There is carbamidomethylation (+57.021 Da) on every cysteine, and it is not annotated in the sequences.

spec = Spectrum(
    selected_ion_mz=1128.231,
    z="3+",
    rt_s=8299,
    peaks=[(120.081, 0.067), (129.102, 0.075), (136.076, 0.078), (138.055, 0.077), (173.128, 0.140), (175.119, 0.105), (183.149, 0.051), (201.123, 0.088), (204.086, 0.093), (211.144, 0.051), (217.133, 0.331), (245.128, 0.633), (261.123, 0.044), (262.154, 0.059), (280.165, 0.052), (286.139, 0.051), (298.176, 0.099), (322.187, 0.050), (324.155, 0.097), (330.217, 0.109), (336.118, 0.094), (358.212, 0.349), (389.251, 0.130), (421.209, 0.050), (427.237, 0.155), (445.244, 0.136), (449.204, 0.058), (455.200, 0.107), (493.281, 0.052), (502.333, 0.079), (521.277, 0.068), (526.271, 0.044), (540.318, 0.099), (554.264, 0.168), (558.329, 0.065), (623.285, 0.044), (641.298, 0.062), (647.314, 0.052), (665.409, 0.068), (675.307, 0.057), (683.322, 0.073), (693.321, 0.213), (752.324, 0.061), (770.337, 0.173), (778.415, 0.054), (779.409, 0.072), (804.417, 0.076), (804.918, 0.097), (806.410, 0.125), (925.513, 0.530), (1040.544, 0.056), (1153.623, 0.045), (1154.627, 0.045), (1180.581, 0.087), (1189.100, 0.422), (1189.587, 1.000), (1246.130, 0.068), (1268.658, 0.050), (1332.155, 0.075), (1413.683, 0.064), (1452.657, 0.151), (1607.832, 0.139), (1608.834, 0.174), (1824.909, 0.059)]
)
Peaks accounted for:
389.251 y(3)
502.333 y(4)
925.513 y(7)
1040.544 y(8)
1153.623 y(9)
1268.658 y(10)
1607.832 y(13)
804.417 y(13)++
1189.100 y(20)++
201.123 b(2)
298.176 b(3)
445.244 b(4)
558.329 b(5)
778.415 b(7)
129.102 y(1)-H2O
1180.581 y(20)-NH3++
280.165 b(3)-H2O
427.237 b(4)-H2O
540.318 b(5)-H2O
173.128 a(2)
286.139 internal-GDI
324.155 internal-PPE
336.118 internal-YGD
358.212 internal-LPF
449.204 internal-IYGD
521.277 internal-PFIY
554.264 internal-YYIN
641.298 internal-PPEMVS
683.322 internal-PLEDLD
693.321 internal-PFIYGD
779.409 internal-PYYINK
120.081 immonium F
136.076 immonium Y
804.918 y(13)++ isotope
1154.627 y(9) isotope
1608.834 y(13) isotope
First choice: SLPFIYGDIPPEMVSEPLEDLDPYYINKK
Chance of being right: 0.99
Other possibilities: none in contention
Molecular formula: C158H236N32O48S
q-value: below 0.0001
Species: Mus musculus

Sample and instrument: This sample is of Mus musculus origin. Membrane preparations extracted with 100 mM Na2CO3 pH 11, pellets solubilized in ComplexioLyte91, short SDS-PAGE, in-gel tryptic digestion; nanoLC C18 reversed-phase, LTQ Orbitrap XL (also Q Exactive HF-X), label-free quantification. Recorded for this sample: genotype: wild type; material: forebrain; extract: integral membrane fraction (carbonate-extracted); time: adult. The digesting enzyme was trypsin.